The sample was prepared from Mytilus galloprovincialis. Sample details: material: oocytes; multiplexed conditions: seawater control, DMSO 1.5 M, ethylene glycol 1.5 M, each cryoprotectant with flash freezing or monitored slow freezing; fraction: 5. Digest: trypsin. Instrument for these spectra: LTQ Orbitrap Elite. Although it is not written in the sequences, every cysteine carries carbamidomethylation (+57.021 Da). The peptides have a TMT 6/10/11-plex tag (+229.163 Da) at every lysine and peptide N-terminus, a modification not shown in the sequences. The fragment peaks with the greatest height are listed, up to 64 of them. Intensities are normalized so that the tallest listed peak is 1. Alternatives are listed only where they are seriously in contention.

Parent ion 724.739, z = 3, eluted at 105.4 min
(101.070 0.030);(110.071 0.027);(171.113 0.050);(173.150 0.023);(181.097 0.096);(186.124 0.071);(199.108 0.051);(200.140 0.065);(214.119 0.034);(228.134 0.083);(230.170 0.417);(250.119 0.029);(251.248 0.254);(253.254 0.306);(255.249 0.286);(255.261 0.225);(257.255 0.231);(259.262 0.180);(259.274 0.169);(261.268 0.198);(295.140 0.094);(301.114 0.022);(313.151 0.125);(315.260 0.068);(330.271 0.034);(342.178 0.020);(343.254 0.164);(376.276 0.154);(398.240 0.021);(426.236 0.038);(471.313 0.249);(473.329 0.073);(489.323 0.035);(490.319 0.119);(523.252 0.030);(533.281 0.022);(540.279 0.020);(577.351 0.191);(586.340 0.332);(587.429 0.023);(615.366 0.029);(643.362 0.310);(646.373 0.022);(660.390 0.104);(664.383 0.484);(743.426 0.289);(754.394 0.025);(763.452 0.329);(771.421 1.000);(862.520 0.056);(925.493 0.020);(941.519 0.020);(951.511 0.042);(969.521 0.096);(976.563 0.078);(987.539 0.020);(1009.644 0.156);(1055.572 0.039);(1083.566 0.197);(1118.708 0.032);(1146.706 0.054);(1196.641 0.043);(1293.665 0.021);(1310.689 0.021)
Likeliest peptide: IQN(+0.98)GQPTNINVVSSNK (prob. 99%)
Formula: C87[13C]8H160N24[15N]2O31
Share of listed intensity explained: 68%
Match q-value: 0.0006
Protein: Hemicentin (MGAL_10B047027, A0A8B6FU41)
Species: Mytilus galloprovincialis
Residues the ladder does not order: P6-T7
Explained peaks: y1 376.276, y2 490.319, y3 577.351, y4 664.383, y5 763.452, y6 862.520, y7 976.563, b1 343.254, b2 471.313, b3 586.340, b4 643.362, b5 771.421, b7 969.521, b8 1083.566, b9 1196.641, b10 1310.689, y4-H2O 646.373, b5-NH3 754.394, b7-H2O 951.511, b10-NH3 1293.665, a1 315.260, a4 615.366, a5 743.426, a8 1055.572, int. PT-CO 171.113, int. PT-H2O 181.097, int. NV-CO 186.124, int. PT 199.108, int. NI-CO 200.140, int. NV 214.119, int. NI 228.134, int. PTN-H2O 295.140, int. QN(+0.98)G 301.114, int. PTN 313.151, int. NIN 342.178, int. PTNI 426.236, int. PTNIN 540.279, imm. Q 101.070, intact tag 230.170